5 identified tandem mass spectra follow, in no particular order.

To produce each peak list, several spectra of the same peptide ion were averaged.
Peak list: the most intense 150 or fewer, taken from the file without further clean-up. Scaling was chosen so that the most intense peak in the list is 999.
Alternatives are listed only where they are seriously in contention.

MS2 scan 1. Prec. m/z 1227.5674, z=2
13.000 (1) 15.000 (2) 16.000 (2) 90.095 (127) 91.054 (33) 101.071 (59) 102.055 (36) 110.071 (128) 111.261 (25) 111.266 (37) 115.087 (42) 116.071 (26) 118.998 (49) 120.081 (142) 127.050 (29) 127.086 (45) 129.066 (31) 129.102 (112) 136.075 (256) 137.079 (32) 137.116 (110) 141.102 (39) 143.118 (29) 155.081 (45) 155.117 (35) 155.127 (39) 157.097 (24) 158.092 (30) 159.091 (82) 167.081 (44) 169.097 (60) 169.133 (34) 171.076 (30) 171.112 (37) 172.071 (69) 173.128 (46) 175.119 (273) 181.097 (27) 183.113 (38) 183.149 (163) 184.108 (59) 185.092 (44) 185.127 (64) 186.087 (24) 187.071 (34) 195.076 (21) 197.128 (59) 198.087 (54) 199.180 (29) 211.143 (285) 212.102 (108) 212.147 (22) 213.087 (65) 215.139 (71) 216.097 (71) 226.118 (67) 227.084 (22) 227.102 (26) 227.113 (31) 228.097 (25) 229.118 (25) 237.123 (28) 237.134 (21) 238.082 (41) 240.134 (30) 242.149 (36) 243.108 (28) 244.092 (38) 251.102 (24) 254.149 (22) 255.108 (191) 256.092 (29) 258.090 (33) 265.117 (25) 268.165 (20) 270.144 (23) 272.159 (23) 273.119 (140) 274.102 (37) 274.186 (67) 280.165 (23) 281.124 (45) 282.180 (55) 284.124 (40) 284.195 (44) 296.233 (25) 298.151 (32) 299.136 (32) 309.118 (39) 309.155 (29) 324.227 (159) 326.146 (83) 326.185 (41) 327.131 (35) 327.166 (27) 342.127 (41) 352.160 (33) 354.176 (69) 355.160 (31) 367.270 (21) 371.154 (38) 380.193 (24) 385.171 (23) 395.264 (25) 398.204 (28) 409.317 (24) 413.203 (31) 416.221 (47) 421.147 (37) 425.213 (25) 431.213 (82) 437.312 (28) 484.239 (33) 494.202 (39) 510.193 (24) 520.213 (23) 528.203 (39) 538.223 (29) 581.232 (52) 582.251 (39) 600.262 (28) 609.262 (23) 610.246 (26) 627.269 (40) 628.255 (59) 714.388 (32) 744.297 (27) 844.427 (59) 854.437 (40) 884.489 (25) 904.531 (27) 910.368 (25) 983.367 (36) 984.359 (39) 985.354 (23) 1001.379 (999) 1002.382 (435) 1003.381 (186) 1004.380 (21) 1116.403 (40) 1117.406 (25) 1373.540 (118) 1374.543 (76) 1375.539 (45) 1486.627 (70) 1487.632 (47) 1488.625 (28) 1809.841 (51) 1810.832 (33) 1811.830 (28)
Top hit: GNTVSDAPLIIGSLDPC(+57.02)YSCTDR
Certainty: good
Interpreted peaks: 175.12 = y1 +R, 494.20 = y4 +CTD, 581.23 = y5 +S, 744.30 = y6 +Y, 1001.38 = y8 +PC(+57.02), 1116.40 = y9 +D, 1373.54 = y12 +GSL, 1486.63 = y13 +I, 1809.84 = y16 +PLI, 172.07 = b2 +GN, 273.12 = b3 +T, 158.09 = y1-NH3, 983.37 = y8-H2O, 984.36 = y8-NH3, 255.11 = b3-H2O, 256.09 = b3-NH3, 354.18 = b4-H2O, 355.16 = b4-NH3, 627.27 = b7-H2O, 628.26 = b7-NH3, 274.10 = internal SDA, 282.18 = internal APL, 284.12 = internal DAP, 284.20 = internal IIG, 324.23 = internal PLI, 371.15 = internal SDAP, 395.26 = internal APLI, 413.20 = internal SLDP, 421.15 = internal PC(+57.02)Y, 437.31 = internal PLII, 136.08 = Imm-Y, 137.08 = Imm-Y+i, 985.35 = y8-NH3+i, 1002.38 = y8+i, 1003.38 = y8+2i, 1004.38 = y8+3i, 1117.41 = y9+i, 1374.54 = y12+i, 1375.54 = y12+2i, 1487.63 = y13+i, 1488.63 = y13+2i, 1810.83 = y16+i, 1811.83 = y16+2i

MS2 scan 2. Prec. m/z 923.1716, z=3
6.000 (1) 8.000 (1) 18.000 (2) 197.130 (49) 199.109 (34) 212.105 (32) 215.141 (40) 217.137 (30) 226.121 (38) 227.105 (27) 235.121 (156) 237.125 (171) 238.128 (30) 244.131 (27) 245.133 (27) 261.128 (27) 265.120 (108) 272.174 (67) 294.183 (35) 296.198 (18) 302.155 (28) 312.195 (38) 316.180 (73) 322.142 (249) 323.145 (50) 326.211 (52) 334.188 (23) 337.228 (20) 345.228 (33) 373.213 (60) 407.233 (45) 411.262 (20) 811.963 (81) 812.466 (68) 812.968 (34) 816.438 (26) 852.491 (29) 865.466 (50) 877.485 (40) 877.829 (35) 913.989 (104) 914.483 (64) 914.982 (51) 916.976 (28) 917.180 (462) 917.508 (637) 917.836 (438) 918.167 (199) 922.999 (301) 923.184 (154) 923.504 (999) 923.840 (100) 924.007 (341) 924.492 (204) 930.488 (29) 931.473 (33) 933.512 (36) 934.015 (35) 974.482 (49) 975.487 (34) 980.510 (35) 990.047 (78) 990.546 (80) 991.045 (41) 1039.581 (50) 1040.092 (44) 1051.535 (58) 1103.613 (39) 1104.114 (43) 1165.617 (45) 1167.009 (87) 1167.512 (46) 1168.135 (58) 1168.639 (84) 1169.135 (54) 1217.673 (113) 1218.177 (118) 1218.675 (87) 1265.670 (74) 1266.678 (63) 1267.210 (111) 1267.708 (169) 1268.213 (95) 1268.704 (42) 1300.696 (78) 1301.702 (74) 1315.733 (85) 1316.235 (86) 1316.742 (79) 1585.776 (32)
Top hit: HPVVEQVLNEPFIANPLNLSPQRR
Certainty: good
Interpreted peaks: 811.96 = y14(2+), 933.51 = y16(2+) +NE, 990.05 = y17(2+) +L, 1039.58 = y18(2+) +V, 1103.61 = y19(2+) +Q, 1168.14 = y20(2+) +E, 1217.67 = y21(2+) +V, 1267.21 = y22(2+) +V, 1315.73 = y23(2+) +P, 877.49 = y23(3+), 235.12 = b2 +HP, 334.19 = b3 +V, 217.14 = b4(2+) +V, 852.49 = y7-H2O, 316.18 = b3-H2O, 917.18 = precursor-H2O(3+), 923.18 = precursor(3+), 197.13 = internal PV, 199.11 = internal EP-CO, 212.11 = internal NP, 226.12 = internal PQ, 227.11 = internal EP, 245.13 = internal PF, 296.20 = internal PVV, 812.47 = y14(2+)+i, 812.97 = y14(2+)+2i, 877.83 = y23(3+)+i, 917.51 = precursor-H2O(3+)+i, 917.84 = precursor-H2O(3+)+2i, 918.17 = precursor-H2O(3+)+3i, 934.02 = y16(2+)+i, 990.55 = y17(2+)+i, 991.05 = y17(2+)+2i, 1040.09 = y18(2+)+i, 1104.11 = y19(2+)+i, 1168.64 = y20(2+)+i, 1169.14 = y20(2+)+2i, 1218.18 = y21(2+)+i, 1218.68 = y21(2+)+2i, 1267.71 = y22(2+)+i, 1268.21 = y22(2+)+2i, 1268.70 = y22(2+)+3i, 1316.24 = y23(2+)+i, 1316.74 = y23(2+)+2i

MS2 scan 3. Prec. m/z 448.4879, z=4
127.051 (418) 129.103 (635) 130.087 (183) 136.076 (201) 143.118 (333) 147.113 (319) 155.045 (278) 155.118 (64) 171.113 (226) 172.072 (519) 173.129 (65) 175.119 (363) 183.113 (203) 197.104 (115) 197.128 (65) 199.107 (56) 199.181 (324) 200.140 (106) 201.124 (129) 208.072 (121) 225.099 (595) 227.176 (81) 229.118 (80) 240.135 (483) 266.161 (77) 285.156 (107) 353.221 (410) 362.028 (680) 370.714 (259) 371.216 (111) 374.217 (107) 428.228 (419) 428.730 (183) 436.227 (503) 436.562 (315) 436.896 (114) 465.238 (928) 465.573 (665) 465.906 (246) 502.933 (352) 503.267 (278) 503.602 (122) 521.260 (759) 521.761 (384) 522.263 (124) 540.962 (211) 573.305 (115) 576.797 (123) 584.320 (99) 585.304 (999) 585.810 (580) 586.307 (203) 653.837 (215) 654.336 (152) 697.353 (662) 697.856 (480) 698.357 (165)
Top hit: GNLISHKGEDRYVFR
Certainty: firm
Interpreted peaks: 175.12 = y1 +R, 584.32 = y4 +YVF, 370.71 = y5(2+) +R, 428.23 = y6(2+) +D, 521.26 = y8(2+) +GE, 585.30 = y9(2+) +K, 653.84 = y10(2+) +H, 436.23 = y10(3+), 697.35 = y11(2+) +S, 465.24 = y11(3+), 502.93 = y12(3+) +I, 172.07 = b2 +GN, 285.16 = b3 +L, 576.80 = y9-NH3(2+), 155.05 = b2-NH3, 173.13 = internal IS-CO, 183.11 = internal IS-H2O, 197.10 = internal SH-CO, 199.18 = internal LI-CO, 201.12 = internal IS, 225.10 = internal SH, 227.18 = internal LI, 266.16 = internal HK, 136.08 = Imm-Y, 371.22 = y5(2+)+i, 428.73 = y6(2+)+i, 436.56 = y10(3+)+i, 436.90 = y10(3+)+2i, 465.57 = y11(3+)+i, 465.91 = y11(3+)+2i, 503.27 = y12(3+)+i, 503.60 = y12(3+)+2i, 521.76 = y8(2+)+i, 522.26 = y8(2+)+2i, 585.81 = y9(2+)+i, 586.31 = y9(2+)+2i, 654.34 = y10(2+)+i, 697.86 = y11(2+)+i, 698.36 = y11(2+)+2i

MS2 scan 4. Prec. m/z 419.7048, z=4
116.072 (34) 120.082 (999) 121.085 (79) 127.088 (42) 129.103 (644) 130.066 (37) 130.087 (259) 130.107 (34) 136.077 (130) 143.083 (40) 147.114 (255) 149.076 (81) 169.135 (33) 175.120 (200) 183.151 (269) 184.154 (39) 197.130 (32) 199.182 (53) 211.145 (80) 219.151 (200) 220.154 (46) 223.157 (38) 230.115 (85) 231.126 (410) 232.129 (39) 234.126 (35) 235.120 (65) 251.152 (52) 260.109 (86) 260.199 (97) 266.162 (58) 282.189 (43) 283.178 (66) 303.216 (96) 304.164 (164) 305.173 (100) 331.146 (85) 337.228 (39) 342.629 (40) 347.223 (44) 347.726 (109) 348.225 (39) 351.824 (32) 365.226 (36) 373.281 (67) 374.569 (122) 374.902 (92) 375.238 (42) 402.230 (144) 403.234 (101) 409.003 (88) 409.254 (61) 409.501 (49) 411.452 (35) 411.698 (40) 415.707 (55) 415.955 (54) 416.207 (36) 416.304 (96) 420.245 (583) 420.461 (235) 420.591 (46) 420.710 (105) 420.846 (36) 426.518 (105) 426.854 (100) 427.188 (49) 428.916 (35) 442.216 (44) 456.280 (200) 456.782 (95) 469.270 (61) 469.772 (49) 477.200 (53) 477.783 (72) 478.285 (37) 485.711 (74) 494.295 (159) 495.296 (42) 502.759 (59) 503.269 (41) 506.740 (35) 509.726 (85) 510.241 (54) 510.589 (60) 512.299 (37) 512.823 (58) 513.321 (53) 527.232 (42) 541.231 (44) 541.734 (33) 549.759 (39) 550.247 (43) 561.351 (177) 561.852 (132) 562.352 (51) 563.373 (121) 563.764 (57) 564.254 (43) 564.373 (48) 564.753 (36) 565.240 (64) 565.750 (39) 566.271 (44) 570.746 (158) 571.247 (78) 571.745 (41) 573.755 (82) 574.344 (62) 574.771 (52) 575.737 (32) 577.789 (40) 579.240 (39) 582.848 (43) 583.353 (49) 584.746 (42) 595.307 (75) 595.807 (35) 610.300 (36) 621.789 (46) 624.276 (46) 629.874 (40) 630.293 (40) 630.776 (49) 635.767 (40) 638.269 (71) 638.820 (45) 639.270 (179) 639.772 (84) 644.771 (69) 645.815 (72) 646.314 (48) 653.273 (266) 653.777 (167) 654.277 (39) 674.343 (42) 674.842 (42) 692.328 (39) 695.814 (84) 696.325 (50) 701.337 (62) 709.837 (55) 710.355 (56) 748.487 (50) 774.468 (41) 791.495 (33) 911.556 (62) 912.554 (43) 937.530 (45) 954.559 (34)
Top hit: HKFAHFDENFVER
Certainty: good
Interpreted peaks: 175.12 = y1 +R, 304.16 = y2 +E, 266.16 = b2 +HK, 442.22 = b7(2+), 506.74 = b8(2+) +E, 563.76 = b9(2+) +N, 234.13 = b4-NH3(2+), 120.08 = Imm-F, 121.09 = Imm-F+i

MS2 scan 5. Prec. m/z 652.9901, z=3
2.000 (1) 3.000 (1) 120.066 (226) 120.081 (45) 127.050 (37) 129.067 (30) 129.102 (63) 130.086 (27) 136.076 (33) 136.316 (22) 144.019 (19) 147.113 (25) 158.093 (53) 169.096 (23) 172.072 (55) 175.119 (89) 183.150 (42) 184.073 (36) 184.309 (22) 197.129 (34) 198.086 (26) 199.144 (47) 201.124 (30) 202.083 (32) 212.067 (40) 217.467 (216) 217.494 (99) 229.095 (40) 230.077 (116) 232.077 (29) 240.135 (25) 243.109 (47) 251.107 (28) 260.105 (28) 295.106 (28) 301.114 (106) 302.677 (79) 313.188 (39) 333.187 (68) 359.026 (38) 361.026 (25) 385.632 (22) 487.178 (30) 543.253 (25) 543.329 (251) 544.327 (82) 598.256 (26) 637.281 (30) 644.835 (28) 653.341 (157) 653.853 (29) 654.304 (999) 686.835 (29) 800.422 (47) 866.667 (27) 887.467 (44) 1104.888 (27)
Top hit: GNAC(+57.02)VLLNNNSEQPIGTR
Certainty: good
Interpreted peaks: 175.12 = y1 +R, 333.19 = y3 +GT, 543.33 = y5 +PI, 800.42 = y7 +EQ, 887.47 = y8 +S, 172.07 = b2 +GN, 243.11 = b3 +A, 158.09 = y1-NH3, 598.26 = b6-NH3, 544.33 = y5+i

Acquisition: Taxon: Escherichia coli. Fragmentation method: HCD.